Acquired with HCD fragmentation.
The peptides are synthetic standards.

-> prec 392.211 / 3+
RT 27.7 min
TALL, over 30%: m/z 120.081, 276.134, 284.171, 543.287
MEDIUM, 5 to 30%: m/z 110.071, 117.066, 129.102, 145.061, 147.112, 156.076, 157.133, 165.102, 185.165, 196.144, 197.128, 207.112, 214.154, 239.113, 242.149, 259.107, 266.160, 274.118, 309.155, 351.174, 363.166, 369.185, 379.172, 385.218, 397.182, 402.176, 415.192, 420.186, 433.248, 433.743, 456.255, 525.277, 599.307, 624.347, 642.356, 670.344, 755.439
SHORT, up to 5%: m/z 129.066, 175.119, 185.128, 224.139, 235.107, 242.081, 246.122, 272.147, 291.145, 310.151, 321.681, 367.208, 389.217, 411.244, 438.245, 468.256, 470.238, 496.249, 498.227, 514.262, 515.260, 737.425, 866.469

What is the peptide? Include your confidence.
- GSFQIVSATHK: 0.99

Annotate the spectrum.
- 147.112: y(1)
- 284.171: y(2)
- 385.218: y(3)
- 456.255: y(4)
- 543.287: y(5)
- 272.147: y(5)²⁺
- 642.356: y(6)
- 321.681: y(6)²⁺
- 755.439: y(7)
- 145.061: b(2)
- 420.186: b(4)
- 129.102: y(1)-H2O
- 266.160: y(2)-H2O
- 367.208: y(3)-H2O
- 438.245: y(4)-H2O
- 525.277: y(5)-H2O
- 624.347: y(6)-H2O
- 737.425: y(7)-H2O
- 866.469: y(8)-NH3
- 433.248: y(8)-H2O²⁺
- 433.743: y(8)-NH3²⁺
- 274.118: b(3)-H2O
- 402.176: b(4)-H2O
- 515.260: b(5)-H2O
- 117.066: a(2)
- 207.112: internal SF-CO
- 214.154: internal QI-CO
- 235.107: internal SF
- 239.113: internal TH
- 242.149: internal QI
- 276.134: internal FQ
- 310.151: internal ATH
- 363.166: internal SFQ
- 389.217: internal FQI
- 397.182: internal SATH
- 110.071: imm. H
- 120.081: imm. F

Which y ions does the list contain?
y1, y2, y3, y4, y5, y6 and y7.

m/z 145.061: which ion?
m/z 145.061 is assigned as b(2), that is, the first 2 residues (GS), charge 1+.